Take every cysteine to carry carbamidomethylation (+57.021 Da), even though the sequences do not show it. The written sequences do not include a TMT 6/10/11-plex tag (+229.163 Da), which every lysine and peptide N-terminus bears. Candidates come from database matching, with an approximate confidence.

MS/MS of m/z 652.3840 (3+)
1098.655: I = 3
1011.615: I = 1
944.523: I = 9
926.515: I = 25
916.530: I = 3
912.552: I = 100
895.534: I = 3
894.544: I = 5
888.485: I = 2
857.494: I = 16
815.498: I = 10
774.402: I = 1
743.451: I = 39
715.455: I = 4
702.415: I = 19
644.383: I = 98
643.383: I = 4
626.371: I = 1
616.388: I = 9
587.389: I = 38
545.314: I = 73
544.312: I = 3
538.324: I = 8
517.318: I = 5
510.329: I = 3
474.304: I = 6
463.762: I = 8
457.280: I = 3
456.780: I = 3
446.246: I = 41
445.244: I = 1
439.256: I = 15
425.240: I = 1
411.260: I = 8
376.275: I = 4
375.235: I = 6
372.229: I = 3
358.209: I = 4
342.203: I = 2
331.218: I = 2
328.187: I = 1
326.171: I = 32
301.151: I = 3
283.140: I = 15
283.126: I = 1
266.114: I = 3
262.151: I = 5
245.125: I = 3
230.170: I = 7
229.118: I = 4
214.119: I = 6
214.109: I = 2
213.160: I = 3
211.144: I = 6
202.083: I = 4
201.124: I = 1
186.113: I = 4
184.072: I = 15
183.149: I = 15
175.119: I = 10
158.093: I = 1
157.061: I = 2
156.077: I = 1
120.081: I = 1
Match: TDVVVNSVPLDLVLSR
Confidence: almost certain, 99%
Modifications: only the fixed ones
Elemental formula: C84[13C]4H152N21[15N]O27
Calculated mass: 1954.1302 Da
Matched intensity: 93%
Bond coverage: 15 of 15
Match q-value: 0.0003
What each peak is:
158.093 y1-NH3
175.119 y1
183.149 internal PL-CO
184.072 internal NS-H2O
201.124 internal LS
202.083 internal NS
211.144 internal PL
213.160 internal LV
214.119 internal VN
229.118 internal LD
230.170 cleaved tag
245.125 y2-NH3
262.151 y2
283.140 internal VNS-H2O
301.151 internal VNS
326.171 internal PLD
328.187 internal DLV
331.218 b1
342.203 internal LDL
358.209 y3-NH3
375.235 y3
425.240 internal VPLD
439.256 internal PLDL
446.246 b2
456.780 y8 2+
457.280 y4-NH3
474.304 y4
517.318 a3
538.324 internal PLDLV
545.314 b3
587.389 y5
616.388 a4
626.371 b4-H2O
644.383 b4
702.415 y6
715.455 a5
743.451 b5
815.498 y7
857.494 b6
894.544 y8-H2O
895.534 y8-NH3
912.552 y8
916.530 a7
926.515 b7-H2O
944.523 b7
1011.615 y9
1098.655 y10

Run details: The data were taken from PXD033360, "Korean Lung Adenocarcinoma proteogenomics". Organism of origin: Homo sapiens. Conditions of this sample: material: lung tissue; clinical group: never-smoker lung adenocarcinoma without EGFR or ALK alteration; extract: tryptic peptides, high-pH reversed-phase fraction, global proteome; fraction: 8. Proteins were proteolysed with trypsin. Setup: Q Exactive, HCD.